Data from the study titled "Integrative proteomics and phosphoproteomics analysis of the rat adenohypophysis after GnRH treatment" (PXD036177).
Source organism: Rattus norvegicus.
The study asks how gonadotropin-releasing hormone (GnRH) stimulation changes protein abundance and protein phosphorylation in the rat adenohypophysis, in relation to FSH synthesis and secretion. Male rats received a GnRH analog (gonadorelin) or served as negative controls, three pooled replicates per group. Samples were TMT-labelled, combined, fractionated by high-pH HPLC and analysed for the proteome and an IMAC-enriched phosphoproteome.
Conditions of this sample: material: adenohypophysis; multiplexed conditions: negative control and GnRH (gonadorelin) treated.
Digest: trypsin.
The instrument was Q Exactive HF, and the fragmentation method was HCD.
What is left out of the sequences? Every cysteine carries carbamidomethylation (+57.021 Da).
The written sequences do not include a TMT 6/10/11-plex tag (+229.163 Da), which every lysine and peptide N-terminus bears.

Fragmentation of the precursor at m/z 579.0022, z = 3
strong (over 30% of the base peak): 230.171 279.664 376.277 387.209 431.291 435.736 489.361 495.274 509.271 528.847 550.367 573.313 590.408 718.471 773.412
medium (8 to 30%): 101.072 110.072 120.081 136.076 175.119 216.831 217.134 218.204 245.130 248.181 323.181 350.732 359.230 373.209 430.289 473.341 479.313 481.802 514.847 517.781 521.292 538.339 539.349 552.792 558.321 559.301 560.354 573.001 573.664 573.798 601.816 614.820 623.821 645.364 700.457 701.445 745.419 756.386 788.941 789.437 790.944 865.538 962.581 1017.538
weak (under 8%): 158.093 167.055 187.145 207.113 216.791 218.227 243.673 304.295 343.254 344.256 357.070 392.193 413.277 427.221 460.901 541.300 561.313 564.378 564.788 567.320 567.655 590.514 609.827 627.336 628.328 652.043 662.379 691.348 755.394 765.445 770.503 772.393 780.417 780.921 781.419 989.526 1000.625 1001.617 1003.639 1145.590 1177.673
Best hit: RGDSQPFQTLK - 99%
Elemental formula: C71[13C]8H129N19[15N]2O22
Monoisotopic mass: 1733.9830 Da
Backbone bonds with an ion: 8 of 10
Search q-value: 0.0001
Protein: WW domain-containing adaptor with coiled-coil (Wac, A0ABZ3NNR9)
Species: Rattus norvegicus
Neutral mass: 1733.985 Da
Residues whose order the peaks leave open: R1-D3
Ion assignments: imm. Q = 101.072, imm. F = 120.081, int. PF-CO = 217.134, intact tag = 230.171, int. PF = 245.130, b(3)++ = 279.664, b(4)++ = 323.181, y(4)-H2O++ = 350.732, y(1) = 376.277, b(5)++ = 387.209, b(6)-NH3++ = 427.221, b(6)++ = 435.736, y(6)++ = 481.802, y(2) = 489.361, b(7)++ = 509.271, b(3)-NH3 = 541.300, b(3) = 558.321, b(8)-NH3++ = 564.788, parent-H2O+++ = 573.001, y(3) = 590.408, b(9)-H2O++ = 614.820, b(9)++ = 623.821, b(4)-H2O = 627.336, b(4)-NH3 = 628.328, y(4)-H2O = 700.457, y(4)-NH3 = 701.445, y(4) = 718.471, a(5) = 745.419, b(5)-H2O = 755.394, b(5)-NH3 = 756.386, b(5) = 773.412, y(5) = 865.538, y(6) = 962.581, b(7) = 1017.538, b(8) = 1145.590, y(8) = 1177.673